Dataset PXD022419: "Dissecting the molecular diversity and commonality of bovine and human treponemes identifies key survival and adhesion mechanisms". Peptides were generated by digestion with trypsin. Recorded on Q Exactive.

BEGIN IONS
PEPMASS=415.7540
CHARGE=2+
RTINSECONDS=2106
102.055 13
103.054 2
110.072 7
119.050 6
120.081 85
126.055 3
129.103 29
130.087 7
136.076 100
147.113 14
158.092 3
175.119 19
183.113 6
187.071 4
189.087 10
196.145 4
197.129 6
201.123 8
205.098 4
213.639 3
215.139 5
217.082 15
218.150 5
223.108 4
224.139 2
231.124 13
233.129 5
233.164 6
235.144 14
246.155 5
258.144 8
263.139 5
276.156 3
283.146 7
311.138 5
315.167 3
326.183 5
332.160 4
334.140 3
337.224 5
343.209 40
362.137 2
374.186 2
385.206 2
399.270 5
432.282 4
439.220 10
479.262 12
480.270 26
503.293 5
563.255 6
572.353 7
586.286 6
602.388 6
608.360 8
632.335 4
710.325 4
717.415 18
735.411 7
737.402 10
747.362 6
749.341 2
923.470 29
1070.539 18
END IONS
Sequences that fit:
  IDGITLAK (confidence 90%)
Molecular formula: C37H67N9O12
Matched intensity: 14%
Bond coverage: 5 of 7
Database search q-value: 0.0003
Measured neutral mass: 829.493 Da
What each peak is: y1-H2O at 129.103 | y1-NH3 at 130.087 | y1 at 147.113 | a2 at 201.123 | y2 at 218.150 | a3 at 258.144 | y4 at 432.282 | y6 at 602.388 | y7 at 717.415
Likely also present: VYSEIFGEEKHPAR (4+, m/z 416.21): y1 at 175.119 | y2 at 246.155 | b2 at 263.139 | y3 at 343.209 | y4 at 480.270 | y5 at 608.360 | y6 at 737.402 | y8 at 923.470 | y9 at 1070.539